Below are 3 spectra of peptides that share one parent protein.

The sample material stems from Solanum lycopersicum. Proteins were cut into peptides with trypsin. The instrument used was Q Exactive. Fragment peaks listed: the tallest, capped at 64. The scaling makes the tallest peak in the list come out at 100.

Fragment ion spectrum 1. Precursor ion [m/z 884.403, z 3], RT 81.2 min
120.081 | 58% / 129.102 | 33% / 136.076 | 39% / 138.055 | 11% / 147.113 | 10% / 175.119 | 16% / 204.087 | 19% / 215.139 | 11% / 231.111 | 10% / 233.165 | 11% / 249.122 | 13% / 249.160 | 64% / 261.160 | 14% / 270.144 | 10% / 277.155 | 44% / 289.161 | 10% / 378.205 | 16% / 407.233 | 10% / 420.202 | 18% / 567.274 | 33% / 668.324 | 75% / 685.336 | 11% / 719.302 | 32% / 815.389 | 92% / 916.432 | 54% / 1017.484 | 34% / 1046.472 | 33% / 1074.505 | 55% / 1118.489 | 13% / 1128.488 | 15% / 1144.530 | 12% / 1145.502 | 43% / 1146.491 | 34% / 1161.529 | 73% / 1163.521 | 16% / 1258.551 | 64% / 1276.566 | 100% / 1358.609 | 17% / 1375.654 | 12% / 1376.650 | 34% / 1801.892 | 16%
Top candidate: YLTPDSNGNGGSIVDSGTTFTFMNR
How sure: 0.99
Fragment matches: 120.081 -> imm(F), 136.076 -> imm(Y), 175.119 -> y1, 215.139 -> internal LT, 231.111 -> internal TF-H2O, 249.122 -> internal TF, 249.160 -> a2, 277.155 -> b2, 289.161 -> y2, 378.205 -> b3, 420.202 -> y3, 567.274 -> y4, 668.324 -> y5, 815.389 -> y6, 916.432 -> y7, 1017.484 -> y8, 1074.505 -> y9, 1128.488 -> y22-H2O^2, 1144.530 -> y10-NH3, 1145.502 -> b12-H2O, 1146.491 -> b12-NH3, 1161.529 -> y10, 1258.551 -> b13-H2O, 1276.566 -> b13, 1358.609 -> b14-NH3, 1375.654 -> b14

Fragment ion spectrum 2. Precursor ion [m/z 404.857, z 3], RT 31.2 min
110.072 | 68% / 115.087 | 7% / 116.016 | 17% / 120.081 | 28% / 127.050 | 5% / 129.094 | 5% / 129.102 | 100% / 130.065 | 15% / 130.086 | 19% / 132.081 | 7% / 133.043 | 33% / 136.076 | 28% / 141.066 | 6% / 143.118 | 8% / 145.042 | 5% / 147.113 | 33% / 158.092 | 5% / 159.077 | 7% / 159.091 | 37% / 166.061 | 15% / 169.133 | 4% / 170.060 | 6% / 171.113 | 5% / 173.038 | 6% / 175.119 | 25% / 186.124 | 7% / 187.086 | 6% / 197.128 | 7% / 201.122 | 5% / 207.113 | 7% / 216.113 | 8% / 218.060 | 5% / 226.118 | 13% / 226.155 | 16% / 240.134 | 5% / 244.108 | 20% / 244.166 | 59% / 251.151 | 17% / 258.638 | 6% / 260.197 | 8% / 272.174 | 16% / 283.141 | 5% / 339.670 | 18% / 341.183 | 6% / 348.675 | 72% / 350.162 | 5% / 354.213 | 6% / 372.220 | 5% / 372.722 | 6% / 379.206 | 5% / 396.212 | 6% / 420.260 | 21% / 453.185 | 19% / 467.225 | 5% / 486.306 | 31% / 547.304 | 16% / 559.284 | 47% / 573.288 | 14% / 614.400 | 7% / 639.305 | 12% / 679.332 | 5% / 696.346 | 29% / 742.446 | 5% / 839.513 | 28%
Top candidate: C(cam)GWIHSNNPK
How sure: 0.99
Fragment matches: 110.072 -> imm(H), 129.102 -> y1-H2O, 130.086 -> y1-NH3, 133.043 -> a1, 147.113 -> y1, 159.091 -> imm(W), 216.113 -> internal GW-CO, 218.060 -> b2, 226.155 -> y2-H2O, 244.108 -> internal GW, 244.166 -> y2, 251.151 -> internal IH, 339.670 -> y6-H2O^2, 341.183 -> y3-NH3, 348.675 -> y6^2, 396.212 -> y7-H2O^2, 453.185 -> internal HSNN, 559.284 -> y5, 696.346 -> y6

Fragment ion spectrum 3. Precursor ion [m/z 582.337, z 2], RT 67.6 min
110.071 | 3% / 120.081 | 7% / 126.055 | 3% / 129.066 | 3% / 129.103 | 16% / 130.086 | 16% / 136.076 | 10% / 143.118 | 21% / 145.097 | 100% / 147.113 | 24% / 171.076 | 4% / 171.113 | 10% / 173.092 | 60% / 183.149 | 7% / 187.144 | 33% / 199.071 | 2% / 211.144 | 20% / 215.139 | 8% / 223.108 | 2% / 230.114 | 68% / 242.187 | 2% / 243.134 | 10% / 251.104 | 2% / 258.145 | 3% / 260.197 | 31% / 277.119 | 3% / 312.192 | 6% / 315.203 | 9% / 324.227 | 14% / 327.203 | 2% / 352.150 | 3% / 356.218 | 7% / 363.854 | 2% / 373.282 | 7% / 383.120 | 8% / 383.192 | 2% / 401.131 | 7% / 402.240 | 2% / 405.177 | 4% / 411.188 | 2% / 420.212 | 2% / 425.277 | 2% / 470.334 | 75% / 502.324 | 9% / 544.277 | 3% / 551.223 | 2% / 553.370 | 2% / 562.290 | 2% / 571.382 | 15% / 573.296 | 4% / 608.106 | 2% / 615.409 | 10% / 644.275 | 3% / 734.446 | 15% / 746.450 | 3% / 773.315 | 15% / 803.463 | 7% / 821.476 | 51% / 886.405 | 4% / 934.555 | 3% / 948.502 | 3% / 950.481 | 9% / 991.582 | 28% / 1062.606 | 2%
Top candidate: TAGLSYTPLLK
How sure: 0.99
Fragment matches: 129.066 -> internal AG, 129.103 -> y1-H2O, 130.086 -> y1-NH3, 136.076 -> imm(Y), 143.118 -> internal GL-CO, 145.097 -> a2, 147.113 -> y1, 171.113 -> internal GL, 173.092 -> b2, 183.149 -> internal PL-CO, 211.144 -> internal PL, 223.108 -> internal SY-CO, 230.114 -> b3, 242.187 -> y2-H2O, 251.104 -> internal SY, 258.145 -> internal GLS, 260.197 -> y2, 312.192 -> internal TPL, 324.227 -> internal PLL, 352.150 -> internal SYT, 373.282 -> y3, 402.240 -> y7-H2O^2, 425.277 -> internal TPLL, 470.334 -> y4, 553.370 -> y5-H2O, 571.382 -> y5, 734.446 -> y6, 803.463 -> y7-H2O, 821.476 -> y7, 934.555 -> y8, 991.582 -> y9

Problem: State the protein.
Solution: Peptidase A1 domain-containing protein (LOC101259161, A0A3Q7HVV9).

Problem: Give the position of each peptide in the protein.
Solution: CGWIHSNNPK (152-161), TAGLSYTPLLK (271-281), YLTPDSNGNGGSIVDSGTTFTFMNR (315-339).

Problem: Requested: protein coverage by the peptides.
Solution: Of the 461 residues in the protein, the peptides cover 46, or 10%.